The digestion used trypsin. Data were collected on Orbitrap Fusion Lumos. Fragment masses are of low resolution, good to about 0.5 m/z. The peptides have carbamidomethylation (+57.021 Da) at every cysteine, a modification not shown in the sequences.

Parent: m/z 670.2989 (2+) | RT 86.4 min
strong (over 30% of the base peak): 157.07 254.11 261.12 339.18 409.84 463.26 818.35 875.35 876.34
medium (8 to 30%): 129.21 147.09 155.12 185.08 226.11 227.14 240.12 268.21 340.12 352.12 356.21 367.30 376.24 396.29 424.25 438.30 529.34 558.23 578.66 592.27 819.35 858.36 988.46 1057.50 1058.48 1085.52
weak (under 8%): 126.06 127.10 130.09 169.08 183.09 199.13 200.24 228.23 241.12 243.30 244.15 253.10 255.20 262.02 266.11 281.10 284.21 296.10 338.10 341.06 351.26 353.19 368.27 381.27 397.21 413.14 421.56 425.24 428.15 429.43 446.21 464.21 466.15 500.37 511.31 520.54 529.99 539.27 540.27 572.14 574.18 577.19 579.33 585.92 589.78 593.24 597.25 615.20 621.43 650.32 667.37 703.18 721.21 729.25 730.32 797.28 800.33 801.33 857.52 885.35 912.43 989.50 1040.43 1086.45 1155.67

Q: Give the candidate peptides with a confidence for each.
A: {"ALS(+79.97)LGPEESDNK": "high, 99%"}

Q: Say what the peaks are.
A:
- y1, 147.09
- a2, 157.07
- b2, 185.08
- y2-NH3, 244.15
- b3-H3PO4, 254.11
- y2, 261.12
- b3, 352.12
- b4-H3PO4, 367.30
- b4-H3PO4 13C, 368.27
- y3, 376.24
- y7++, 409.84
- b5-H3PO4, 424.25
- b5-H3PO4 13C, 425.24
- y8++, 438.30
- y4-NH3, 446.21
- y4, 463.26
- y4 13C, 464.21
- y10-H3PO4++, 529.34
- y5, 592.27
- y5 13C, 593.24
- b7-H3PO4, 650.32
- y6, 721.21
- y7-H2O, 800.33
- y7-NH3, 801.33
- y7, 818.35
- y7 13C, 819.35
- y8-NH3, 858.36
- y8, 875.35
- y8 13C, 876.34
- y9, 988.46
- y9 13C, 989.50
- y10-H3PO4, 1057.50
- y10-H3PO4 13C, 1058.48

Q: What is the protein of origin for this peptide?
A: Uncharacterized protein JIP4 (JIP4, Q03361), residues 358 to 369.

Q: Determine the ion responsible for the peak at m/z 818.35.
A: m/z 818.35 = y7; the last 7 residues (PEESDNK), charge 1+.

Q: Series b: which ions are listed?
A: b2 and b3.

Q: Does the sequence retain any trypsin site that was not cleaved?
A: Missed sites: 0.